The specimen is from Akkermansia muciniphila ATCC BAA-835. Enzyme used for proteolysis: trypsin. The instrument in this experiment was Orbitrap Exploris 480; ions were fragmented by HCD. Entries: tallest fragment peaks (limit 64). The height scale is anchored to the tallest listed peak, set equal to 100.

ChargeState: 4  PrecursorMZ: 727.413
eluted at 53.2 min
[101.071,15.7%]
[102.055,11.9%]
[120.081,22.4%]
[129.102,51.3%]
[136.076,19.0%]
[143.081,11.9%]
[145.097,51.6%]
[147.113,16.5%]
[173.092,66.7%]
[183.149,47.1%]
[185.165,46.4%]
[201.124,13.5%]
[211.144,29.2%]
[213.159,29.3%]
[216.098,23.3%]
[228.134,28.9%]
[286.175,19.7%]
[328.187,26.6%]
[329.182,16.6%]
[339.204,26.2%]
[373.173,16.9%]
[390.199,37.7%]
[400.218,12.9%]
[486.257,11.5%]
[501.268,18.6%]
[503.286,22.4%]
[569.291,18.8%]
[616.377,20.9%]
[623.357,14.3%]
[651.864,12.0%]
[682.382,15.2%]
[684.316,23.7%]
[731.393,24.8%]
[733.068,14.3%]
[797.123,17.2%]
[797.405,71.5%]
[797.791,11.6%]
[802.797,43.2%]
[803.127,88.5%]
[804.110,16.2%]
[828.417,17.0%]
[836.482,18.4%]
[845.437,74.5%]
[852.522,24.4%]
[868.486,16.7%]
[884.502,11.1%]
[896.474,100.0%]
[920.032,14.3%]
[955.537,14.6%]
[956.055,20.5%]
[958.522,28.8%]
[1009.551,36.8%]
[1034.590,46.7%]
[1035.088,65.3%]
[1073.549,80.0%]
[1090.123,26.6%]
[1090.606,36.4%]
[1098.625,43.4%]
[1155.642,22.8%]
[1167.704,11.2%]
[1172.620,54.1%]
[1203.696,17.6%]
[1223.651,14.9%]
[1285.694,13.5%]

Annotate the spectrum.
* 147.113 = y1 +K
* 852.522 = y7
* 1167.704 = y10 +AMI
* 884.502 = y15++
* 920.032 = y16++ +A
* 955.537 = y17++ +A
* 1034.590 = y19++ +GT
* 1098.625 = y20++ +Q
* 1203.696 = y22++ +PI
* 802.797 = y22+++
* 836.482 = y23+++ +T
* 173.092 = b2 +TA
* 286.175 = b3 +I
* 400.218 = b4 +N
* 501.268 = b5 +T
* 896.474 = b9
* 731.393 = b21+++
* 129.102 = y1-H2O
* 1090.123 = y20-NH3++
* 145.097 = a2
* 868.486 = a9
* 329.182 = INT internal
* 339.204 = PIQ internal
* 101.071 = imm(Q)
* 803.127 = y22+++ isotope
* 1035.088 = y19++ isotope

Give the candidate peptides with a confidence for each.
TAINTPIQGTAADMIKIAMIHVDKLLK
P(correct): 0.99
Probable second peptide in the scan: IVDPVSGEVIVDINDLINEK/3 at m/z 727.73, with b2 213.159, b3 328.187, y3 390.199, b8 797.405, y7 845.437, y8 958.522, b10 1009.551, y9 1073.549, y10 1172.620, b12 1223.651, y11 1285.694